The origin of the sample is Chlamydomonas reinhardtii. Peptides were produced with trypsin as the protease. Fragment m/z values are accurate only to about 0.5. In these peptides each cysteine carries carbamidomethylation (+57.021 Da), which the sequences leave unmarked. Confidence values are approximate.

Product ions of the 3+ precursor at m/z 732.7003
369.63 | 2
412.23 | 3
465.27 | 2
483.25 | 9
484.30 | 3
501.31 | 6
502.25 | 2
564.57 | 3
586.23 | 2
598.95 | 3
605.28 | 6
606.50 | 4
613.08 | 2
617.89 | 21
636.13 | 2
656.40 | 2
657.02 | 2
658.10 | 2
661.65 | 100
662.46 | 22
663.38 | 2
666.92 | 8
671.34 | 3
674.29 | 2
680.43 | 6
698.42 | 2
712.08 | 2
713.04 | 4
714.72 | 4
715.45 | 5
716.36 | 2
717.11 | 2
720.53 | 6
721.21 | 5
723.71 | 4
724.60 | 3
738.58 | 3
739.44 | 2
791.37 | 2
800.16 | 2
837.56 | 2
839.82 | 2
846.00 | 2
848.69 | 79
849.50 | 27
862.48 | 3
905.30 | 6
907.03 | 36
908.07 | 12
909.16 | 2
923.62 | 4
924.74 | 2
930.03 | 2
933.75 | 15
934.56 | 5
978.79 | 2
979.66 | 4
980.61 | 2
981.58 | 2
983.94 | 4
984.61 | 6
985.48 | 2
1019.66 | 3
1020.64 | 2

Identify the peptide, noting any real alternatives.
1. ASATGLPSSGAVSDSAVPAAAGHSK - very high, 99%

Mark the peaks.
713.04 y16^2+; 848.69 y19^2+; 933.75 y21^2+; 1019.66 y23^2+; 501.31 b6; 483.25 b6-18; 484.30 b6-18 13C; 502.25 b6 13C

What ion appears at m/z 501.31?
Ion: b6. m/z: 501.31. Corresponds to the first 6 residues (ASATGL), charge 1+.

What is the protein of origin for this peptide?
DUF4042 domain-containing protein (CHLRE_03g166600v5, A0A2K3DWR4), residues 1692 to 1716.